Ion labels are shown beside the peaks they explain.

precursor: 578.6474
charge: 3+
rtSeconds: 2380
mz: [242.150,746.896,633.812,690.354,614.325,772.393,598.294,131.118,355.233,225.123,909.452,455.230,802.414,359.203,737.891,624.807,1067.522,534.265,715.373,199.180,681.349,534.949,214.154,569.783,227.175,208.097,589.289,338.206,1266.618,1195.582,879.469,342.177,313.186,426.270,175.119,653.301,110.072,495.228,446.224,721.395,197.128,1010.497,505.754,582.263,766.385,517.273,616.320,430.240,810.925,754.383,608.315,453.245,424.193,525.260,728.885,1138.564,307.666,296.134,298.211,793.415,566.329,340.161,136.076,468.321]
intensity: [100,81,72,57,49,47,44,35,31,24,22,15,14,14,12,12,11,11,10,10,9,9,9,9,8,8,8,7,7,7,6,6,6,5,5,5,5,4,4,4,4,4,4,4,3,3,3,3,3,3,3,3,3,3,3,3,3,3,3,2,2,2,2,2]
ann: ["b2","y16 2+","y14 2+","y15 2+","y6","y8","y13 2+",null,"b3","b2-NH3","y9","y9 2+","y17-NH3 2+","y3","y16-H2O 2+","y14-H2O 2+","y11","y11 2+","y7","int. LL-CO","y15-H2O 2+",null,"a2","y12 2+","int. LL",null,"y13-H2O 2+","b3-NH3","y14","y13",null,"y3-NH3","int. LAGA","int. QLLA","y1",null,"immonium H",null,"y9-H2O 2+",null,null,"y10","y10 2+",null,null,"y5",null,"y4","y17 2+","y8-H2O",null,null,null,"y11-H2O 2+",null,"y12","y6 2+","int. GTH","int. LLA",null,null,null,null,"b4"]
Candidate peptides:
- LQLLAGAGTHGTPSAPSR (confidence 0.99)
Chemical formula: C74H124N24O24
Explained intensity: 88%
Bonds covered: 16 of 17
Species: Homo sapiens
Observed mass: 1732.920 Da

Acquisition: The specimen is from Homo sapiens. Fragmented by HCD.